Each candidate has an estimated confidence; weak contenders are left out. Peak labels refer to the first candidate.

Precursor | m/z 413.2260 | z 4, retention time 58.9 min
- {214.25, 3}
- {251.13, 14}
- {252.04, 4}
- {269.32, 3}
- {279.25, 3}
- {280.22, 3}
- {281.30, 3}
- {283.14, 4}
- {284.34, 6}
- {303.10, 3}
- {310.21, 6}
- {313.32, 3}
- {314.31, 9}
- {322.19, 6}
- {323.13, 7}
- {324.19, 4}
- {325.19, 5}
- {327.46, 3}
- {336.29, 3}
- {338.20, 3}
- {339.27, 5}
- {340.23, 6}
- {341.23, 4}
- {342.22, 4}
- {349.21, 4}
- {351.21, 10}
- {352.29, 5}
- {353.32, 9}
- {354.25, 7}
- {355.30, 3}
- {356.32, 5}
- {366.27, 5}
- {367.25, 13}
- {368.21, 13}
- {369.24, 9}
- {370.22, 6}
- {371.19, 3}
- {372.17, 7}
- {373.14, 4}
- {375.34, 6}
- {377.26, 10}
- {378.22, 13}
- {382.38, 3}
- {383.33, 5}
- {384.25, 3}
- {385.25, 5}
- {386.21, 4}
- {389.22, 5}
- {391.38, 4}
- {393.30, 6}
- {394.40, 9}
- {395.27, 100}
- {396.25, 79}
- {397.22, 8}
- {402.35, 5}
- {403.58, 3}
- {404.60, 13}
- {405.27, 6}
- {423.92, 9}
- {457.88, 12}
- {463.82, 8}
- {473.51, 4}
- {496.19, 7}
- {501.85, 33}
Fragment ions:
389.22,y3 +ITR
423.92,y7++
463.82,y12+++
501.85,y13+++ or b9-H2O++
Peptide call: FNEKGEVSEKIITR
Probability correct: 0.75
Runners-up: FNEKGEVSEKILTR (0.10); something unlisted (0.15)
Observed mass: 1648.875 Da

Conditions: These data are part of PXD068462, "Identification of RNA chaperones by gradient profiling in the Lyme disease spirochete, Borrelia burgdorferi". Material from Borreliella burgdorferi was analysed. The sample: run type: fraction series; strain: B31-5A4; material: cell lysate; medium: BSK-II medium; extract: glycerol gradient 10-40% fraction; fraction: fraction 3. Cleavage enzyme: trypsin. The instrument was LTQ Orbitrap Velos, and the fragmentation method was CID. Fragment tolerance: 0.5 m/z.